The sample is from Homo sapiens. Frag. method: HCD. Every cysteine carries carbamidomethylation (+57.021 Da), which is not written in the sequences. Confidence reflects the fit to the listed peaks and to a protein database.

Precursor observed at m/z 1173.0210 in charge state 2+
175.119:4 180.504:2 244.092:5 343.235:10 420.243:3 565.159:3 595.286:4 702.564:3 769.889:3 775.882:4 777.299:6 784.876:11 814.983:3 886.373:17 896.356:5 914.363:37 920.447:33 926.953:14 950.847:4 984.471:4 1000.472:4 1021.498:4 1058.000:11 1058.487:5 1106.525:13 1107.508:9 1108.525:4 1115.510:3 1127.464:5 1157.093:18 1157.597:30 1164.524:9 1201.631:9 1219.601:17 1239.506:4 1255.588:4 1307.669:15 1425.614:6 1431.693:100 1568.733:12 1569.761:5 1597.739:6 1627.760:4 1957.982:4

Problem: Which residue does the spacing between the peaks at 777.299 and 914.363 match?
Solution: Peak-to-peak difference 137.064; matches histidine (H), residue mass 137.059.

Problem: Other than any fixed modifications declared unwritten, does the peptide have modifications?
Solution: Yep: deamidation on N4.

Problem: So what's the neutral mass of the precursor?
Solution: M = (m/z − 1.00728) × 2 = 2344.027 Da.

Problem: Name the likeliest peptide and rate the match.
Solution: DDFN[Deamidated]GNLHPDLWPEVYGAER (fairly confident)

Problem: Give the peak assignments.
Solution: [(175.119, "y1"), (595.286, "y5"), (920.447, "y8"), (1106.525, "y9"), (1219.601, "y10"), (1431.693, "y12"), (1568.733, "y13"), (784.876, "y13 2+"), (926.953, "y16 2+"), (984.471, "y17 2+"), (1058.000, "y18 2+"), (1115.510, "y19 2+"), (777.299, "b7"), (914.363, "b8"), (1425.614, "b12"), (775.882, "y13-H2O 2+"), (896.356, "b8-H2O"), (886.373, "a8"), (1164.524, "prec-NH3 2+")]

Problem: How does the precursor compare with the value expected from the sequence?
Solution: That is an error of -5.2 ppm, since the calculated m/z is 1173.0271.

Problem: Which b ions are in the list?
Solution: b7, b8 and b12.

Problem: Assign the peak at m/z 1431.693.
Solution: At m/z 1431.693 the ion is y12, which denotes the last 12 residues (PDLWPEVYGAER), charge 1+.

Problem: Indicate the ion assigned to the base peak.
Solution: What appears at m/z 1431.693 is y12, namely the last 12 residues (PDLWPEVYGAER), charge 1+.